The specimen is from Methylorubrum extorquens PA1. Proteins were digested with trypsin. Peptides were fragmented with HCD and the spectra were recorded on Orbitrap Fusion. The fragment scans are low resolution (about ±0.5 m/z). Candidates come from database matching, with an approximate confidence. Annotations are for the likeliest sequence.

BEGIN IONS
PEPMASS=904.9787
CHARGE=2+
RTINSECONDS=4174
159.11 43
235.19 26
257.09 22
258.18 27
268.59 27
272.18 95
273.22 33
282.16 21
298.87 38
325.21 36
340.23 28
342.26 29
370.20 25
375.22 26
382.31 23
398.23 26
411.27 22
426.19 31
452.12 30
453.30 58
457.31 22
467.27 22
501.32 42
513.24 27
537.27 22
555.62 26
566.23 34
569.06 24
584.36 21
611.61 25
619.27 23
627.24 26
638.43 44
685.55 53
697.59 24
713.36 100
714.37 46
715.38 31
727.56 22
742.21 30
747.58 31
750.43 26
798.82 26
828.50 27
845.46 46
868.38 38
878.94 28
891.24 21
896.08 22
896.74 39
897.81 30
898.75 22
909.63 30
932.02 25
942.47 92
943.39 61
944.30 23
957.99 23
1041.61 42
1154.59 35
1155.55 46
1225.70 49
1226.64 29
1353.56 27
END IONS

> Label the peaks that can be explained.
257.09 b4; 342.26 a5; 370.20 b5; 453.30 b6-H2O; 501.32 y5; 584.36 b7; 713.36 y7; 714.37 y7 iso1; 750.43 b9-H2O; 828.50 y8; 896.08 precursor-H2O²⁺; 942.47 y9; 943.39 y9 iso1; 1041.61 y10; 1154.59 y11; 1225.70 y12; 1226.64 y12 iso1

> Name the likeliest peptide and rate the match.
1. AGGALTLALVNDPDSPAAR | 99%